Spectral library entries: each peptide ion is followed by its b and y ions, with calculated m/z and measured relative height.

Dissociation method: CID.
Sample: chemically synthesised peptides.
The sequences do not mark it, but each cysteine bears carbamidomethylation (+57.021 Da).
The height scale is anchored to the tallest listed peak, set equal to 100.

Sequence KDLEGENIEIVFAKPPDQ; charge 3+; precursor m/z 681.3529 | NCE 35
244.129	3 b2
357.213	2 b3
359.156	1 y3
401.708	11 y7 2+
450.227	1 b8 2+
451.243	10 y8 2+
456.209	29 y4
486.256	3 b4
507.785	3 y9 2+
514.748	7 b9 2+
543.277	4 b5
571.290	52 b10 2+
584.304	57 y5
620.825	72 b11 2+
628.848	4 y11 2+
655.341	57 y6
672.320	22 b6
685.869	4 y12 2+
694.359	40 b12 2+
729.877	53 b13 2+
778.901	2 y14 2+
786.363	6 b7
793.925	59 b14 2+
802.409	100 y7
842.451	5 b15 2+
843.423	4 y15 2+
890.978	6 b16 2+
899.447	12 b8
901.478	16 y8
948.491	46 b17 2+
957.478	5 y17 2+
1014.562	5 y9
1028.490	10 b9
1141.573	16 b10
1143.604	2 y10
1240.642	8 b11
1387.710	1 b12
1458.747	2 b13

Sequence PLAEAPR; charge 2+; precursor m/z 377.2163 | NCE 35
175.119	1 y1
211.144	27 b2
272.172	3 y2
282.181	8 b3
328.690	2 y6 2+
343.209	11 y3
411.224	5 b4
472.251	15 y4
482.261	1 b5
543.289	100 y5
656.373	13 y6

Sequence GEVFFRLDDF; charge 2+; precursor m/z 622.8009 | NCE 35
187.071	9 b2
281.113	29 y2
286.140	27 b3
396.140	9 y3
425.235	3 b7 2+
433.208	22 b4
480.235	12 y7 2+
482.748	5 b8 2+
509.224	31 y4
529.769	88 y8 2+
540.261	49 b9 2+
580.277	33 b5
594.290	15 y9 2+
665.325	44 y5
736.378	42 b6
812.394	75 y6
849.462	39 b7
959.462	100 y7
964.489	57 b8
1058.531	30 y8
1079.516	41 b9

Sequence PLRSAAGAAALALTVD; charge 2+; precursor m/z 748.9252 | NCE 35
233.113	5 y2
334.161	8 y3
367.245	34 b3
398.227	5 b9 2+
433.746	13 b10 2+
447.245	16 y4
454.277	5 b4
490.288	32 b11 2+
518.282	18 y5
525.806	100 b12 2+
582.348	47 b13 2+
596.352	18 b6
631.366	11 y6
632.872	53 b14 2+
653.373	8 b7
682.406	47 b15 2+
700.399	5 y15 2+
702.403	13 y7
724.410	29 b8
773.440	5 y8
795.447	29 b9
866.484	34 b10
901.499	3 y10
979.568	74 b11
1050.605	53 b12
1163.690	50 b13
1264.737	5 b14

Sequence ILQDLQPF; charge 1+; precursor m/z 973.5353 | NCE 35
355.234	3 b3
391.198	3 y3
470.261	20 b4
583.345	38 b5
711.404	100 b6
747.367	2 y6
808.456	2 b7

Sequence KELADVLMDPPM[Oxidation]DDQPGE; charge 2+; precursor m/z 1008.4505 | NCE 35
302.135	12 y3
371.229	4 b3
430.193	6 y4
442.266	6 b4
508.260	6 b9 2+
557.293	14 b5
656.361	29 b6
769.445	37 b7
807.283	8 y7
857.887	14 b15 2+
900.486	100 b8
904.335	12 y8
906.413	8 b16 2+
934.924	25 b17 2+
1001.388	29 y9
1015.513	86 b9
1112.566	4 b10
1116.415	82 y10
1247.455	25 y11
1356.654	6 b12
1360.540	29 y12
1459.608	6 y13
1471.681	6 b13
1574.635	4 y14
1586.708	8 b14
1714.766	45 b15

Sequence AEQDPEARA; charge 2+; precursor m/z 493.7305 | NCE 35
201.087	25 b2
246.156	9 y2
272.148	4 y5 2+
317.193	12 y3
329.146	19 b3
393.691	100 y7 2+
444.173	52 b4
446.236	3 y4
449.207	97 b8 2+
458.212	15 y8 2+
543.289	90 y5
658.315	47 y6
670.268	5 b6
741.305	5 b7
786.374	49 y7

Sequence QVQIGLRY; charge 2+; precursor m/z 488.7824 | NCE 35
182.081	33 y1
311.190	8 y5 2+
338.182	17 y2
356.193	33 b3
375.219	8 y6 2+
398.245	100 b7 2+
451.266	17 y3
469.277	17 b4
508.288	67 y4
526.298	17 b5
621.372	75 y5
639.382	42 b6
795.484	17 b7